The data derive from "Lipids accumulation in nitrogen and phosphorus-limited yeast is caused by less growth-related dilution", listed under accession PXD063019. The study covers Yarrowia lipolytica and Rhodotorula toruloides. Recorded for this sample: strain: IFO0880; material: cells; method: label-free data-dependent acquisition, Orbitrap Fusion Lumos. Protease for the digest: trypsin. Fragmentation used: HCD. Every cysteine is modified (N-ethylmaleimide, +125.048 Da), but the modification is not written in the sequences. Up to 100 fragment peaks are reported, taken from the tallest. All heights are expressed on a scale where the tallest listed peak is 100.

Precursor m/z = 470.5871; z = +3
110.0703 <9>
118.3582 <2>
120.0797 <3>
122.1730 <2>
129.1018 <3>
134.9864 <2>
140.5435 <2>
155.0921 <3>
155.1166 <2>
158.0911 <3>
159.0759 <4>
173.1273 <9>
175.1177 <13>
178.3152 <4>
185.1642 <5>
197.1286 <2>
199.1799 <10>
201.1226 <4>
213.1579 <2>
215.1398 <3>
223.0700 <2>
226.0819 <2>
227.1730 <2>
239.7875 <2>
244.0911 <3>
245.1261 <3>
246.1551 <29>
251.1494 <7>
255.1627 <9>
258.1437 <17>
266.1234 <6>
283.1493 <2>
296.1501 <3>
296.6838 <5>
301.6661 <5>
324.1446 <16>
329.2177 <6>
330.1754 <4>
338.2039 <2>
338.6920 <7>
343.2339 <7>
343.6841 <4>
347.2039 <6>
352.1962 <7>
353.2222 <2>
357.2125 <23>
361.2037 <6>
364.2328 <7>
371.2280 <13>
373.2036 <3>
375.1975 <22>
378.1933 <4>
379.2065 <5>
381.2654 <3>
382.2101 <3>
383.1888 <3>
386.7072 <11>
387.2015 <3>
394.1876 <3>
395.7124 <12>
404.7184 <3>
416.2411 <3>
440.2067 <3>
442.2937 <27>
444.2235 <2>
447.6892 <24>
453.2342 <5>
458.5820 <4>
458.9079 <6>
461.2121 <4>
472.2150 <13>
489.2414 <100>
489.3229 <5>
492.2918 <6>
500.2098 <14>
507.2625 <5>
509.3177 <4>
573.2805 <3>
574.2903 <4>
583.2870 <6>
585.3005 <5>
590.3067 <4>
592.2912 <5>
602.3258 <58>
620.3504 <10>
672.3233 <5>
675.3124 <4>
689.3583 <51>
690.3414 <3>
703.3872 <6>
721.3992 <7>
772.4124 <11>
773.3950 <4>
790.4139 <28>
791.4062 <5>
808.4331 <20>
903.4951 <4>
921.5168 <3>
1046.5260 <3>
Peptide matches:
1. LLHQQTSLNEAR (0.99)
Chemical formula: C59H100N20O20 | Theoretical neutral mass: 1408.7423 Da | Precursor mass error: -2.0 ppm | Share of listed intensity explained: 61% | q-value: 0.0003 | Observed mass: 1408.739 Da | Order taken from the database: none
Peak identities:
y4 489.24
y5 602.33
y6 689.36
y2 246.16
y7 790.41
y3 375.20
b7 808.43
y1 175.12
y4-NH3 472.22
y7++ 395.71
y7-H2O++ 386.71
b5 620.35
a2 199.18
immonium H 110.07
internal-SL-CO 173.13
b6 721.40
b3 364.23
internal-LH 251.15
b6-H2O++ 352.20
b4 492.29
y10-H2O++ 583.29
b6-H2O 703.39
b6++ 361.20
internal-HQ 266.12
y5++ 301.67
y5-NH3 585.30
b7-NH3 791.41
y10++ 592.29
internal-LHQ 379.21
y6-NH3 672.32
b8-H2O 903.50
b10-NH3++ 574.29
internal-SL 201.12
y9 1046.53
b8 921.52
y4++ 245.13
y1-NH3 158.09
b7++ 404.72
internal-NE 244.09
b2 227.17
internal-NE-H2O 226.08